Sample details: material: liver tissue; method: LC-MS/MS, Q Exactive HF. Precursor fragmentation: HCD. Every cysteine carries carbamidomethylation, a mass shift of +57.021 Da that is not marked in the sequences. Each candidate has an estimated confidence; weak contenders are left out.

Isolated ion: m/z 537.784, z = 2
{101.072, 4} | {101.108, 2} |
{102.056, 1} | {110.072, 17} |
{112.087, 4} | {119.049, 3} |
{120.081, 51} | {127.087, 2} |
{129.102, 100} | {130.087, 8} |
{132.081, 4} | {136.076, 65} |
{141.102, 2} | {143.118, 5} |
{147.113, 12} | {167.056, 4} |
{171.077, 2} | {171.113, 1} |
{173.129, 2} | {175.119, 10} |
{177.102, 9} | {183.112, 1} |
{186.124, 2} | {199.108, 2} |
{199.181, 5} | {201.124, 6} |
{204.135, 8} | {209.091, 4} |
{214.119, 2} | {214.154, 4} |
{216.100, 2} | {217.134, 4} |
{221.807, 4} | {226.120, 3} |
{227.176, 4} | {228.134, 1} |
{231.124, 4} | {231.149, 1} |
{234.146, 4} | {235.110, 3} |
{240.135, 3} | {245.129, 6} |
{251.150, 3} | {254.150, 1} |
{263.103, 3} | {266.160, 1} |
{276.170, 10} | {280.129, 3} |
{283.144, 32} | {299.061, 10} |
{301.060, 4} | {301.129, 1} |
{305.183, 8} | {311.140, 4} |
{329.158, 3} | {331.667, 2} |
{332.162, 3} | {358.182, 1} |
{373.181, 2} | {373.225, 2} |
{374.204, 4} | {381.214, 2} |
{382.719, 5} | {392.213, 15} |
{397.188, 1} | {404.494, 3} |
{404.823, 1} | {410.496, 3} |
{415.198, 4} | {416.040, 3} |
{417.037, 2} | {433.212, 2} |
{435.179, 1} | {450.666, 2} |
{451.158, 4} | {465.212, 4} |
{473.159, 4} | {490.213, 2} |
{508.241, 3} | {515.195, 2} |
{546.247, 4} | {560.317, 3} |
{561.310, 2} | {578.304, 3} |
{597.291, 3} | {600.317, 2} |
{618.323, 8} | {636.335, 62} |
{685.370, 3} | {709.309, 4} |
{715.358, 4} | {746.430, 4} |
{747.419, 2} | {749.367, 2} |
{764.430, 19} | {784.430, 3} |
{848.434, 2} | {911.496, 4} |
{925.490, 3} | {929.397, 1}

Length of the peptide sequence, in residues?
It has 9 residues.

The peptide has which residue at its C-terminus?
That is lysine (K).

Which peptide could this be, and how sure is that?
* YFKPFSTGK (99%)

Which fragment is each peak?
[(101.108, "imm. K"), (120.081, "imm. F"), (129.102, "y1-H2O"), (130.087, "y1-NH3"), (136.076, "imm. Y"), (147.113, "y1"), (186.124, "y2-H2O"), (204.135, "y2"), (217.134, "int. PF-CO"), (245.129, "int. PF"), (276.170, "int. FK"), (283.144, "a2"), (305.183, "y3"), (311.140, "b2"), (332.162, "int. PFS"), (373.225, "int. FKP"), (374.204, "y4-H2O"), (382.719, "y7²⁺"), (392.213, "y4"), (433.212, "int. PFST"), (618.323, "y6-H2O"), (636.335, "y6"), (764.430, "y7"), (911.496, "y8")]

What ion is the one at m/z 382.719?
At m/z 382.719: y7²⁺, corresponding to the last 7 residues (KPFSTGK), charge 2+.

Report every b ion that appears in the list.
b2.

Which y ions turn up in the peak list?
y1, y2, y3, y4, y6, y7 and y8.